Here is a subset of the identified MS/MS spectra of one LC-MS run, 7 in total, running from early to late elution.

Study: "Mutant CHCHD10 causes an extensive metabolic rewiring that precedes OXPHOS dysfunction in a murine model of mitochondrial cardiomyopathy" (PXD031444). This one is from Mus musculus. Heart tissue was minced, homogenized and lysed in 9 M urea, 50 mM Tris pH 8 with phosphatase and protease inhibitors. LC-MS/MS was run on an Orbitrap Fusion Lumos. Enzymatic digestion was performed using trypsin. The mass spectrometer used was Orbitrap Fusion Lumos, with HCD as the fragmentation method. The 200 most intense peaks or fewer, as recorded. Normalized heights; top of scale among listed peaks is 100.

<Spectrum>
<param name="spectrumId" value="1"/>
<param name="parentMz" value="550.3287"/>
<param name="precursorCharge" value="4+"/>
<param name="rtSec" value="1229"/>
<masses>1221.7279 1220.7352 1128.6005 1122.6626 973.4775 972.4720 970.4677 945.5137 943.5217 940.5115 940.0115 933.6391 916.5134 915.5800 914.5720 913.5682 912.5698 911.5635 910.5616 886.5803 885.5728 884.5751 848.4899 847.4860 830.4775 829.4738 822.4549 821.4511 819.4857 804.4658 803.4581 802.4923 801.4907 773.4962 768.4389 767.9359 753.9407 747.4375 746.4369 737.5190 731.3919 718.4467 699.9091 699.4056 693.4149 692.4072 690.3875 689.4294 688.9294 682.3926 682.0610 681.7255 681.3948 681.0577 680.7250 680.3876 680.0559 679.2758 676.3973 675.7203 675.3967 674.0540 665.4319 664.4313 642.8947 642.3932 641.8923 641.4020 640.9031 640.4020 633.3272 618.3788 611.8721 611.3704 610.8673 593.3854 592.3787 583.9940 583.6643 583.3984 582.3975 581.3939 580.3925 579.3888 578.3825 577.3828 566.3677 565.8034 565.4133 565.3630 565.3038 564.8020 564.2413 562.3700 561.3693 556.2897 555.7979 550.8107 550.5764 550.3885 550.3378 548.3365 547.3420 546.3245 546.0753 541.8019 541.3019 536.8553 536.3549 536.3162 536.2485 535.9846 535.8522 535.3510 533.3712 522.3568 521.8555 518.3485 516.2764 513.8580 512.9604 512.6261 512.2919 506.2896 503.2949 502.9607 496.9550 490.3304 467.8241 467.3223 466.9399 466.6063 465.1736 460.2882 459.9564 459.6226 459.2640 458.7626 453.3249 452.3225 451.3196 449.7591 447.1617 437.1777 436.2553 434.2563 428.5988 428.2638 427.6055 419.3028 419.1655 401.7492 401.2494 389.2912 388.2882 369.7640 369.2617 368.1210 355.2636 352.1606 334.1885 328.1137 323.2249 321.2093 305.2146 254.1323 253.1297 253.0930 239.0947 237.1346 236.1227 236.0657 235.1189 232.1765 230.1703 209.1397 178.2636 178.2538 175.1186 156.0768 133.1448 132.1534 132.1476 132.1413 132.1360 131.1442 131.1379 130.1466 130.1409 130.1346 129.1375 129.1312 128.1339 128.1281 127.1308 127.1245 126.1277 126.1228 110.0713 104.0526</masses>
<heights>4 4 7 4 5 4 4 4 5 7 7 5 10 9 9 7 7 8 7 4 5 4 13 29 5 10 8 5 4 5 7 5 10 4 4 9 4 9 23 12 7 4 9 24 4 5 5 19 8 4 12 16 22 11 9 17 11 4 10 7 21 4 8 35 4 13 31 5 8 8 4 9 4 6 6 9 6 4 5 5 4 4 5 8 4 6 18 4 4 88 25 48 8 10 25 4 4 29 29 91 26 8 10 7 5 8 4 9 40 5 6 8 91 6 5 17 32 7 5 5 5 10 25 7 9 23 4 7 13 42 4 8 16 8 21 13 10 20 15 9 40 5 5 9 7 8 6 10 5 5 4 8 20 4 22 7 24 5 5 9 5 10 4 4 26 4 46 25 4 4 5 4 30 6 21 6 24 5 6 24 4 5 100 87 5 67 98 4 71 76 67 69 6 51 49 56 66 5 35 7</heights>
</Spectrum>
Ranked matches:
#1 [TMTpro]-K[TMTpro]PVHPN[Deamidated]DHVNK[TMTpro] - 0.98
Mods: a TMTpro tag on the N-terminus, a TMTpro tag on K1, deamidation on N6 and a TMTpro tag on K11; Molecular formula: C80[13C]21H163N21[15N]6O26; Calculated monoisotopic mass: 2197.2789 Da; Error: +3.1 ppm; Explained intensity: 60%; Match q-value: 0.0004; Precursor neutral mass: 2197.286 Da
Matched peaks: Imm-H (110.0713), reporter ion (126.1228), reporter ion (126.1277), reporter ion (127.1245), reporter ion (127.1308), reporter ion (128.1281), reporter ion (128.1339), reporter ion (129.1312), reporter ion (129.1375), reporter ion (130.1346), reporter ion (130.1409), reporter ion (130.1466), reporter ion (131.1379), reporter ion (131.1442), reporter ion (132.1360), reporter ion (132.1413), reporter ion (132.1476), reporter ion (132.1534), reporter ion (133.1448), internal-VH-28 (209.1397), internal-HP (235.1189), internal-HP isotope (236.1227), internal-VH (237.1346), internal-DH (253.0930), intact tag (305.2146), internal-PN[Deamidated]D (328.1137), internal-PVH (334.1885), internal-DHV (352.1606), internal-N[Deamidated]DH (368.1210), b1^2 (369.2617), b1^2 isotope (369.7640), y4^2 (401.2494), y4^2 isotope (401.7492), b6^3 (428.2638), b6^3 isotope (428.5988), y5-18^2 (449.7591), y1 (451.3196), y1 isotope (452.3225), y5^2 (458.7626), y5^2 isotope (459.2640), internal-HPN[Deamidated]D (465.1736), b7^3 (466.6063), b7^3 isotope (466.9399), b3^2 (467.3223), b3^2 isotope (467.8241), b8^3 (512.2919), b8^3 isotope (512.6261), b8^3 2nd isotope (512.9604), y6^2 (516.2764), b4^2 (535.8522), precursor-17^4 (546.0753), precursor-17^4 isotope (546.3245), y2-17 (548.3365), y7-18^2 (555.7979), y7-17^2 (556.2897), internal-PN[Deamidated]DHV (564.2413), y7^2 (564.8020), y7^2 isotope (565.3038), y2 (565.3630), y7^2 2nd isotope (565.8034), y2 isotope (566.3677), y8^2 (633.3272), b6^2 (641.8923), b6^2 isotope (642.3932), b6^2 2nd isotope (642.8947), y3 (664.4313), y3 isotope (665.4319), b7^2 (699.4056), b7^2 isotope (699.9091), y10^2 (731.3919), b1 (737.5190), b8^2 (767.9359), b8^2 isotope (768.4389), y4 (801.4907), y4 isotope (802.4923), y5 (916.5134), b3 (933.6391), y7 (1128.6005)

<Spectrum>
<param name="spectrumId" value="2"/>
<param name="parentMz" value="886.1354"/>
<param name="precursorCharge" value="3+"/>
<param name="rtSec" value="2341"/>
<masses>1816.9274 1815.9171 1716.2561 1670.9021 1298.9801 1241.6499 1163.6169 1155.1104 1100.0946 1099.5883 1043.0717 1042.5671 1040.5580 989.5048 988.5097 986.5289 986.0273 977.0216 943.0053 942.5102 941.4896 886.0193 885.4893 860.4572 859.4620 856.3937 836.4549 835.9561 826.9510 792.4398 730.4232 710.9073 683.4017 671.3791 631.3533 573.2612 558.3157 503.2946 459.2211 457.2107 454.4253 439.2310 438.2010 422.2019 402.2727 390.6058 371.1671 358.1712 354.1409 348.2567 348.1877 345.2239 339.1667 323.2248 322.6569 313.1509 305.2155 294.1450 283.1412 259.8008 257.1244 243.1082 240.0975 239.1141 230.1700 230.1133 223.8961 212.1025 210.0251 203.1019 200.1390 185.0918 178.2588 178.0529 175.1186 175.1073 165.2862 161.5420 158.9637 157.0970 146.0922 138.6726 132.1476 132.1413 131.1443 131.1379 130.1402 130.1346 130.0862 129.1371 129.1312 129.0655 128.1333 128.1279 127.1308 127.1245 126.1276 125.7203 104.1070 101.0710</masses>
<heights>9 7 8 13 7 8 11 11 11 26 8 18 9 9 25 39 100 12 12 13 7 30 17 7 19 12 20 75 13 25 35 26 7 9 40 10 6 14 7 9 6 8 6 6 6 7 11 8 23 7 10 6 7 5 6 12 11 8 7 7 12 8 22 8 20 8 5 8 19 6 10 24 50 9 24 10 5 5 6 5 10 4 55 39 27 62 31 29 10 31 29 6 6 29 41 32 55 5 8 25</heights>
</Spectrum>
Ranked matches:
#1 TTQQNISNVSYK[TMTpro]EEVGAGTAVR - 0.99
Mods: a TMTpro tag on K12; Molecular formula: C106[13C]7H187N31[15N]2O40; Calculated monoisotopic mass: 2655.3789 Da; Error: +2.1 ppm; Explained intensity: 73%; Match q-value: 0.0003; Precursor neutral mass: 2655.384 Da
Matched peaks: Imm-Q (101.0710), reporter ion (126.1276), reporter ion (127.1245), reporter ion (127.1308), reporter ion (128.1279), reporter ion (128.1333), internal-GA (129.0655), reporter ion (129.1312), reporter ion (129.1371), reporter ion (130.1346), reporter ion (130.1402), reporter ion (131.1379), reporter ion (131.1443), reporter ion (132.1413), reporter ion (132.1476), internal-VG (157.0970), a2 (175.1073), y1 (175.1186), b2-18 (185.0918), b2 (203.1019), internal-TQ-18 (212.1025), internal-TQ (230.1133), internal-QN (243.1082), internal-QQ (257.1244), intact tag (305.2155), b3-18 (313.1509), y3 (345.2239), internal-TQQ (358.1712), internal-QQN (371.1671), b4 (459.2211), y5 (503.2946), b5 (573.2612), y7 (631.3533), internal-SYK[TMTpro] (683.4017), y11^2 (710.9073), y8 (730.4232), y12^2 (792.4398), y13-18^2 (826.9510), y13^2 (835.9561), y13^2 isotope (836.4549), y9 (859.4620), y15^2 (942.5102), y15^2 isotope (943.0053), y16-18^2 (977.0216), y16^2 (986.0273), y16^2 isotope (986.5289), y10 (988.5097), y10 isotope (989.5048), y17^2 (1042.5671), y17^2 isotope (1043.0717), y18^2 (1099.5883), y18^2 isotope (1100.0946), y19-17^2 (1155.1104), y19^2 (1163.6169), b21^2 (1241.6499), y13 (1670.9021)

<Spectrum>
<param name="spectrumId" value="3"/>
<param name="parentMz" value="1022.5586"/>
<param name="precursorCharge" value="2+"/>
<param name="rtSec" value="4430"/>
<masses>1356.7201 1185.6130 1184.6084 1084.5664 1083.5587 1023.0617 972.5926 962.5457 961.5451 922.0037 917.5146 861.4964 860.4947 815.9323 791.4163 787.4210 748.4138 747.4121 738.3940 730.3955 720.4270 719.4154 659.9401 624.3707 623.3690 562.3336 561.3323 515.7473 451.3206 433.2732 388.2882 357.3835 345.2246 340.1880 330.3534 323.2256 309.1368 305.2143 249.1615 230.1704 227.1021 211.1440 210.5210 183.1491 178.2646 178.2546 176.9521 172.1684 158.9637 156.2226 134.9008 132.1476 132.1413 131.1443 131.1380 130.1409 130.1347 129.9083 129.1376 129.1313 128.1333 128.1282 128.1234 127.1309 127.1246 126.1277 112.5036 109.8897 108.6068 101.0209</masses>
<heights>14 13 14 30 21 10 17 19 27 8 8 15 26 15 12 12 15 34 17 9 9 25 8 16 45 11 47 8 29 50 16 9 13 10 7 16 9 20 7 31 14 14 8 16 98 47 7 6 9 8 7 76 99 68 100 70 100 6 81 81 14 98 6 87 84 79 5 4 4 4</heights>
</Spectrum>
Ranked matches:
#1 [TMTpro]-QQWITPFTN[Deamidated]GDK[TMTpro] - 0.99
Mods: a TMTpro tag on the N-terminus, deamidation on N9 and a TMTpro tag on K12; Molecular formula: C81[13C]14H144N18[15N]4O27; Calculated monoisotopic mass: 2043.0922 Da; Error: +5.1 ppm; Explained intensity: 74%; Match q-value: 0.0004; Precursor neutral mass: 2043.103 Da
Matched peaks: reporter ion (126.1277), reporter ion (127.1246), reporter ion (127.1309), reporter ion (128.1234), reporter ion (128.1282), reporter ion (128.1333), reporter ion (129.1313), reporter ion (129.1376), reporter ion (130.1347), reporter ion (130.1409), reporter ion (131.1380), reporter ion (131.1443), reporter ion (132.1413), reporter ion (132.1476), intact tag (305.2143), b1 (433.2732), y1 (451.3206), b2 (561.3323), b2 isotope (562.3336), y3 (623.3690), y3 isotope (624.3707), a3 (719.4154), y4 (738.3940), b3 (747.4121), b3 isotope (748.4138), b4 (860.4947), b4 isotope (861.4964), b5 (961.5451), b5 isotope (962.5457), y7 (1083.5587), y8 (1184.6084), y8 isotope (1185.6130)

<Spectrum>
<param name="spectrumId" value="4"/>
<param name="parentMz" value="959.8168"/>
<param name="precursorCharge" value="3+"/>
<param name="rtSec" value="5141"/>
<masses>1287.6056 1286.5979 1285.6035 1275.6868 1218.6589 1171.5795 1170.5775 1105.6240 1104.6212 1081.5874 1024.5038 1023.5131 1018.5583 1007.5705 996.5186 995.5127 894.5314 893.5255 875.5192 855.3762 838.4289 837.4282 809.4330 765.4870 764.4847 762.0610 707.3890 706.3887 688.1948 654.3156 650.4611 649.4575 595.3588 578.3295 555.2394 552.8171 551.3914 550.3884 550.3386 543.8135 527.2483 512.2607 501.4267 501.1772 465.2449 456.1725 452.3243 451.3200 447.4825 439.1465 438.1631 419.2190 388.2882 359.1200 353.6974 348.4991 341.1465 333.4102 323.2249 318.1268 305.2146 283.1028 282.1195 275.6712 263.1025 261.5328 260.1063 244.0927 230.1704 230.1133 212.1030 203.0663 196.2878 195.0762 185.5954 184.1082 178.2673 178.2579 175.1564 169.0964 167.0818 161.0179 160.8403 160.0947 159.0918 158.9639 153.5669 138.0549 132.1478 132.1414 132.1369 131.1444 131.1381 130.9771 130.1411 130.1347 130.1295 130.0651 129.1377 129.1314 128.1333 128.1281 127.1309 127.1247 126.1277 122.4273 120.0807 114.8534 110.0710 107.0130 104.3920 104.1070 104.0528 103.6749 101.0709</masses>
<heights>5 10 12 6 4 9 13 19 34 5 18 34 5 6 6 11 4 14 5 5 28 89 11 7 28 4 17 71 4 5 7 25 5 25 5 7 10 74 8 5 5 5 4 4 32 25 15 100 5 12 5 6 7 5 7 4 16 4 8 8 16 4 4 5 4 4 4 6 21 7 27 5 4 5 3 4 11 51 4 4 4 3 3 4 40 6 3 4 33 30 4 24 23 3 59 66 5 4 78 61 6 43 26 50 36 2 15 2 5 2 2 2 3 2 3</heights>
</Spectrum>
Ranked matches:
#1 [TMTpro]-C[Carbamidomethyl]IQMWFDSTQGNPNEDVVK[TMTpro] at M+1 - 0.99
Mods: a TMTpro tag on the N-terminus, carbamidomethylation on C1 and a TMTpro tag on K19; Molecular formula: C113[13C]14H196N28[15N]4O39S2; Calculated monoisotopic mass: 2875.4130 Da; Explained intensity: 83%; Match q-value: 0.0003; Precursor neutral mass: 2876.429 Da (M+1 peak)
Matched peaks: Imm-Q (101.0709), Imm-M (104.0528), Imm-F (120.0807), reporter ion (126.1277), reporter ion (127.1247), reporter ion (127.1309), reporter ion (128.1281), reporter ion (128.1333), reporter ion (129.1314), reporter ion (129.1377), reporter ion (130.1295), reporter ion (130.1347), reporter ion (130.1411), reporter ion (131.1381), reporter ion (131.1444), reporter ion (132.1369), reporter ion (132.1414), reporter ion (132.1478), Imm-W (159.0918), Imm-W isotope (160.0947), internal-NP-28 (184.1082), internal-DS (203.0663), internal-NP (212.1030), internal-TQ (230.1133), internal-NE (244.0927), internal-QM (260.1063), internal-FD (263.1025), intact tag (305.2146), internal-MW (318.1268), internal-PNE (341.1465), internal-NED (359.1200), y1 (451.3200), y1 isotope (452.3243), internal-PNED (456.1725), b1 (465.2449), y7-18^2 (543.8135), a2 (550.3386), y2 (550.3884), y2 isotope (551.3914), y7^2 (552.8171), internal-PNEDV (555.2394), b2 (578.3295), y3 (649.4575), y3 isotope (650.4611), b3 (706.3887), b3 isotope (707.3890), y4 (764.4847), y4 isotope (765.4870), a4 (809.4330), b4 (837.4282), b4 isotope (838.4289), y5-18 (875.5192), y5 (893.5255), y5 isotope (894.5314), a5 (995.5127), a5 isotope (996.5186), y6 (1007.5705), b5 (1023.5131), y7 (1104.6212), y7 isotope (1105.6240), b6 (1170.5775), b6 isotope (1171.5795), y8 (1218.6589), y9 (1275.6868), b7 (1285.6035), b7 isotope (1286.5979), b7 2nd isotope (1287.6056)

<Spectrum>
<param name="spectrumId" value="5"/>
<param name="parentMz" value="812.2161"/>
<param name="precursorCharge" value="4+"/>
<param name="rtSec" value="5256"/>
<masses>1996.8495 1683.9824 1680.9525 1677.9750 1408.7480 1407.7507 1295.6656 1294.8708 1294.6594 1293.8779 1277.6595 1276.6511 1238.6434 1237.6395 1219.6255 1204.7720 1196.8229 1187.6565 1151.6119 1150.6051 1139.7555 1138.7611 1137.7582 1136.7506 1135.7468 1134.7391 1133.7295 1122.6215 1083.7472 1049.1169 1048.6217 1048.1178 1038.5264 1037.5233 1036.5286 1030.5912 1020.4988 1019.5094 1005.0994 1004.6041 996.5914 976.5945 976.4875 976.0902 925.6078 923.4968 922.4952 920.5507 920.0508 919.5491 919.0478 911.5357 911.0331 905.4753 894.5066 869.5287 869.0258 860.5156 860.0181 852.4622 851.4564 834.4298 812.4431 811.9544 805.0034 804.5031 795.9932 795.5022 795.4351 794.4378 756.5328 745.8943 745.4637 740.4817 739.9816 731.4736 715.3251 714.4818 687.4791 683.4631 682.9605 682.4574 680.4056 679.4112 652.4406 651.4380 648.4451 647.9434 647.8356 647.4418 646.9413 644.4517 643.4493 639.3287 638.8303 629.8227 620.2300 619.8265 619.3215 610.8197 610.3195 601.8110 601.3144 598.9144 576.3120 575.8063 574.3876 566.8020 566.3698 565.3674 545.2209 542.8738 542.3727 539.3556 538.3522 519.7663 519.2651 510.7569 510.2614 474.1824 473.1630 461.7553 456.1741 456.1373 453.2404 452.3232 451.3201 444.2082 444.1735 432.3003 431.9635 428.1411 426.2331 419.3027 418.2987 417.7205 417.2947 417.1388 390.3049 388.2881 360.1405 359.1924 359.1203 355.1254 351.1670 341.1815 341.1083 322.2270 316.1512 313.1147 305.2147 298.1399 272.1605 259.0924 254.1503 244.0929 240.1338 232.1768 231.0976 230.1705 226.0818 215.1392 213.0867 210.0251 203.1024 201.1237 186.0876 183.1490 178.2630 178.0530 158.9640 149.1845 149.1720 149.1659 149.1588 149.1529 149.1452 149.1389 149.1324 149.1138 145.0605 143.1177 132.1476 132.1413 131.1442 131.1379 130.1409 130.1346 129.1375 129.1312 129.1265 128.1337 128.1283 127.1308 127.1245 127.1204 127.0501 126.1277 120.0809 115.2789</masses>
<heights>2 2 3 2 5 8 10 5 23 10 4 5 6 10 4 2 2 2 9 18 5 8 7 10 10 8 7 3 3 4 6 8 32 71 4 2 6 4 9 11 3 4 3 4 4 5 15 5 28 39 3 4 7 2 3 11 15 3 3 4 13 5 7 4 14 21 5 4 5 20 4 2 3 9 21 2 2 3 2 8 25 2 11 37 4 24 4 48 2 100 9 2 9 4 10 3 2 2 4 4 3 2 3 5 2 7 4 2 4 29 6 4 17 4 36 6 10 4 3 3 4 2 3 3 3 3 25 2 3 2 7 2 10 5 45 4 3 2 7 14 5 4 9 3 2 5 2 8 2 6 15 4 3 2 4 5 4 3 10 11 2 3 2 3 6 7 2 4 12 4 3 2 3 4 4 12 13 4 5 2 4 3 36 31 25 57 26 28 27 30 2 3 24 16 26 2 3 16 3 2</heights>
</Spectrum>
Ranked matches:
#1 [TMTpro]-IFNN[Deamidated]GADLSGITEENAPLK[TMTpro]LSK[TMTpro] at M+1 - 0.85
#2 anything else - 0.15
Mods: a TMTpro tag on the N-terminus, deamidation on N4, a TMTpro tag on K19 and a TMTpro tag on K22; Molecular formula: C126[13C]21H241N29[15N]6O45; Calculated monoisotopic mass: 3243.8172 Da; Explained intensity: 79%; Precursor neutral mass: 3244.835 Da (M+1 peak)
Matched peaks: Imm-F (120.0809), reporter ion (126.1277), internal-SG-18 (127.0501), reporter ion (127.1204), reporter ion (127.1245), reporter ion (127.1308), reporter ion (128.1283), reporter ion (128.1337), reporter ion (129.1265), reporter ion (129.1312), reporter ion (129.1375), reporter ion (130.1346), reporter ion (130.1409), reporter ion (131.1379), reporter ion (131.1442), reporter ion (132.1413), reporter ion (132.1476), internal-SG (145.0605), internal-NA (186.0876), internal-LS (201.1237), internal-TE-28 (203.1024), internal-TE-18 (213.0867), internal-IT (215.1392), internal-EN-18 (226.0818), internal-TE (231.0976), internal-EN (244.0929), internal-GIT-18 (254.1503), internal-EE (259.0924), internal-GIT (272.1605), internal-DLS-18 (298.1399), intact tag (305.2147), internal-DLS (316.1512), internal-N[Deamidated]GAD (359.1203), internal-SGIT (359.1924), internal-TEE (360.1405), a1 (390.3049), b1 (418.2987), b1 isotope (419.3027), y6^3 (431.9635), y6^3 isotope (432.3003), internal-EENA (444.1735), y1 (451.3201), y1 isotope (452.3232), internal-TEEN (474.1824), y2 (538.3522), y2 isotope (539.3556), y4^2 (542.3727), y4^2 isotope (542.8738), b2 (565.3674), b2 isotope (566.3698), y5^2 (598.9144), internal-PLK[TMTpro] (643.4493), internal-PLK[TMTpro] isotope (644.4517), y6^2 (647.4418), y6^2 isotope (647.9434), y6^2 2nd isotope (648.4451), y3 (651.4380), y3 isotope (652.4406), b3 (679.4112), y7^2 (682.9605), y7^2 isotope (683.4631), internal-APLK[TMTpro] (714.4818), y8-17^2 (731.4736), y8^2 (739.9816), y8^2 isotope (740.4817), internal-PLK[TMTpro]L (756.5328), b4 (794.4378), b4 isotope (795.4351), y9-18^2 (795.5022), y9-17^2 (795.9932), y9^2 (804.5031), y9^2 isotope (805.0034), b5-17 (834.4298), b5 (851.4564), b5 isotope (852.4622), y10-18^2 (860.0181), y10-18^2 isotope (860.5156), y10^2 (869.0258), y10^2 isotope (869.5287), a6 (894.5066), b6-17 (905.4753), y11-17^2 (911.0331), y11-17^2 isotope (911.5357), y11^2 (919.5491), y11^2 isotope (920.0508), y11^2 2nd isotope (920.5507), b6 (922.4952), b6 isotope (923.4968), y12^2 (976.0902), y12^2 isotope (976.5945), y13^2 (1004.6041), y13^2 isotope (1005.0994), b7-18 (1019.5094), b7-17 (1020.4988), b7 (1037.5233), b7 isotope (1038.5264), y14^2 (1048.1178), y14^2 isotope (1048.6217), y14^2 2nd isotope (1049.1169), y4 (1083.7472), b8 (1150.6051), b8 isotope (1151.6119), y5 (1196.8229), b9-18 (1219.6255), b9 (1237.6395), b9 isotope (1238.6434), b10-18 (1276.6511), b10-18 isotope (1277.6595), y6 (1293.8779), b10 (1294.6594), y6 isotope (1294.8708), b10 isotope (1295.6656), b11 (1407.7507), b11 isotope (1408.7480)

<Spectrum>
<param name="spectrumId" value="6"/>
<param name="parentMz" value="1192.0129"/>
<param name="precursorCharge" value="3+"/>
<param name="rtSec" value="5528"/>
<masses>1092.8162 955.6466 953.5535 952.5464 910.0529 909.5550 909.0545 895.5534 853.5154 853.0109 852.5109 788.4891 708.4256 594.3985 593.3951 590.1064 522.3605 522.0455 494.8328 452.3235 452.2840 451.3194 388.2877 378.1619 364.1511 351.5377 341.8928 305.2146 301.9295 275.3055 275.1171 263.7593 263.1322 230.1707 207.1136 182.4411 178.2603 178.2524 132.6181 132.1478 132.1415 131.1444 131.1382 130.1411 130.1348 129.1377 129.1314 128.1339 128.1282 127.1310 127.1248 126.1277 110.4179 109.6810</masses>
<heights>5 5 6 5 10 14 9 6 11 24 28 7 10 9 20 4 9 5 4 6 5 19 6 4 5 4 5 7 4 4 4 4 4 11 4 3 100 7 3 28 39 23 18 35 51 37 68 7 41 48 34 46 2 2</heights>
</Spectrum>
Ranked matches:
#1 [TMTpro]-FK[TMTpro]K[TMTpro]EEEIPETISFEMLDAAK[TMTpro] at M+2 - 0.90
Mods: a TMTpro tag on the N-terminus, a TMTpro tag on K2, a TMTpro tag on K3 and a TMTpro tag on K20; Molecular formula: C138[13C]28H267N27[15N]8O47S; Calculated monoisotopic mass: 3571.0001 Da; Explained intensity: 76%; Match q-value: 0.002; Precursor neutral mass: 3573.017 Da (M+2 peak)
Matched peaks: reporter ion (126.1277), reporter ion (127.1248), reporter ion (127.1310), reporter ion (128.1282), reporter ion (128.1339), reporter ion (129.1314), reporter ion (129.1377), reporter ion (130.1348), reporter ion (130.1411), reporter ion (131.1382), reporter ion (131.1444), reporter ion (132.1415), reporter ion (132.1478), intact tag (305.2146), internal-SFE (364.1511), y1 (451.3194), b1 (452.2840), y1 isotope (452.3235), y2 (522.3605), y3 (593.3951), y3 isotope (594.3985), y4 (708.4256), b6^2 (852.5109), b6^2 isotope (853.0109), b6^2 2nd isotope (853.5154), b7^2 (909.0545), b7^2 isotope (909.5550), b7^2 2nd isotope (910.0529), y6 (952.5464), y6 isotope (953.5535)

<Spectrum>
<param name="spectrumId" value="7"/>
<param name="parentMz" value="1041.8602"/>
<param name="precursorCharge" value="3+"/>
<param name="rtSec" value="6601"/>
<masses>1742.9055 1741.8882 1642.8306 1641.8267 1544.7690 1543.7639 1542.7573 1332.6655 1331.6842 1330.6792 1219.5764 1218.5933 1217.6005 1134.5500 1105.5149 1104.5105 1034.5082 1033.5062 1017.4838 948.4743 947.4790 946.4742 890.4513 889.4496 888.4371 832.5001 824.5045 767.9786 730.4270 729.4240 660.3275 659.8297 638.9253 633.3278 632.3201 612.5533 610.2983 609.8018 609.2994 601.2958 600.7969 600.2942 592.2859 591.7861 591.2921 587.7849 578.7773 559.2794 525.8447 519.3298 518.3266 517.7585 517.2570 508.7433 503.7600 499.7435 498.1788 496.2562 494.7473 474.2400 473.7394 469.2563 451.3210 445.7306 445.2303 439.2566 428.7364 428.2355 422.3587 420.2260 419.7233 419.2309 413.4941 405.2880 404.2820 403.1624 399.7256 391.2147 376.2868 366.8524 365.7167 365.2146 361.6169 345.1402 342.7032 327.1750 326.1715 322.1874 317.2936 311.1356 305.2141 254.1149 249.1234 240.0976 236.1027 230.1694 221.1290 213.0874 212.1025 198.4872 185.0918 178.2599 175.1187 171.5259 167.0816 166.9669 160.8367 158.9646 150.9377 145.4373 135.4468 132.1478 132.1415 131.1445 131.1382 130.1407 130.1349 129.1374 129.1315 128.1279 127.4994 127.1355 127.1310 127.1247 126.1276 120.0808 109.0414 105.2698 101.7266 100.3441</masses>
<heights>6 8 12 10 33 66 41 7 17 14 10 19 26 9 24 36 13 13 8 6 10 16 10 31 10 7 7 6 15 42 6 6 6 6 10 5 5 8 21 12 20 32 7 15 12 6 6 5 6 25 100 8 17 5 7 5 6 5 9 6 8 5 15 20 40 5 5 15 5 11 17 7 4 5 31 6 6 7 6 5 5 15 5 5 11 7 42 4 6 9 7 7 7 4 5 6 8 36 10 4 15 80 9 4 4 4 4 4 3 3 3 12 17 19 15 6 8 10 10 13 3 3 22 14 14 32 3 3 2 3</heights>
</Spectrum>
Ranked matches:
#1 [TMTpro]-VNPNC[Carbamidomethyl]GSTTFVVPDLISEQQYFFR at M+1 - 0.99
Mods: a TMTpro tag on the N-terminus and carbamidomethylation on C5; Molecular formula: C135[13C]7H213N33[15N]2O42S; Calculated monoisotopic mass: 3121.5504 Da; Explained intensity: 66%; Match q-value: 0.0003; Precursor neutral mass: 3122.559 Da (M+1 peak)
Matched peaks: Imm-F (120.0808), reporter ion (126.1276), reporter ion (127.1247), reporter ion (127.1310), reporter ion (127.1355), reporter ion (128.1279), reporter ion (129.1315), reporter ion (129.1374), reporter ion (130.1349), reporter ion (130.1407), reporter ion (131.1382), reporter ion (131.1445), reporter ion (132.1415), reporter ion (132.1478), y1 (175.1187), internal-PD-28 (185.0918), internal-NP (212.1025), internal-PD (213.0874), internal-TF-28 (221.1290), internal-TF (249.1234), intact tag (305.2141), y2 (322.1874), internal-PDL (326.1715), internal-PDL isotope (327.1750), internal-SEQ (345.1402), a1 (376.2868), b1 (404.2820), b1 isotope (405.2880), internal-PDLI (439.2566), y3 (469.2563), b2 (518.3266), b2 isotope (519.3298), y9-18^2 (600.2942), y9-18^2 isotope (600.7969), y9-18^2 2nd isotope (601.2958), y9^2 (609.2994), y9^2 isotope (609.8018), y9^2 2nd isotope (610.2983), y4 (632.3201), y4 isotope (633.3278), b4 (729.4240), b4 isotope (730.4270), y6 (888.4371), b5 (889.4496), b5 isotope (890.4513), b6 (946.4742), b6 isotope (947.4790), b6 2nd isotope (948.4743), y7 (1017.4838), b7 (1033.5062), b7 isotope (1034.5082), y8 (1104.5105), y8 isotope (1105.5149), b8 (1134.5500), y9 (1217.6005), y9 isotope (1218.5933), y10 (1330.6792), y10 isotope (1331.6842), y12 (1542.7573), y12 isotope (1543.7639), y12 2nd isotope (1544.7690), y13 (1641.8267), y13 isotope (1642.8306)